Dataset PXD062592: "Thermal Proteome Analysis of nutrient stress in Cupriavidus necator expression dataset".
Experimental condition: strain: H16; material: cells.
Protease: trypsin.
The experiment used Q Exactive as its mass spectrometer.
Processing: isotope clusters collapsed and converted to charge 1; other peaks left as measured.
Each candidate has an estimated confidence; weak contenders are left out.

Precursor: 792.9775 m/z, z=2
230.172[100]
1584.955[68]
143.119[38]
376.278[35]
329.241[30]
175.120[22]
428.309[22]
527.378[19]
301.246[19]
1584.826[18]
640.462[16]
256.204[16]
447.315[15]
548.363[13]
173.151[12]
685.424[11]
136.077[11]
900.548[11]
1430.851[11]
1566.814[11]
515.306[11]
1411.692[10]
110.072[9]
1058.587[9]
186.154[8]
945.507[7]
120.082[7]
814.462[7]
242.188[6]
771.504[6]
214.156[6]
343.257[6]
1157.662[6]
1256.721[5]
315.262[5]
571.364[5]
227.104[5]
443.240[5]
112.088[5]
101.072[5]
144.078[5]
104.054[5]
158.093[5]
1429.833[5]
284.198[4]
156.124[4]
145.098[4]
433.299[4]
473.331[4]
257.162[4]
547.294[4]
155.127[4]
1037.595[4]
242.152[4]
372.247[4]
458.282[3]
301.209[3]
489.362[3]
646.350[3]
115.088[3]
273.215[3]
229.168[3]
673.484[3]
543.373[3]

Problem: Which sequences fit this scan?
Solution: [+229.1629]-VVVLMEHTAK[+229.1629] - almost certain

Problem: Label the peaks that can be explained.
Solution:
376.28  y1
447.32  y2
548.36  y3
685.42  y4
814.46  y5
945.51  y6
1058.59  y7
1157.66  y8
1256.72  y9
329.24  b1
428.31  b2
527.38  b3
640.46  b4
771.50  b5
900.55  b6
301.25  a1
1584.96  parent
104.05  immonium M
110.07  immonium H
230.17  tag ion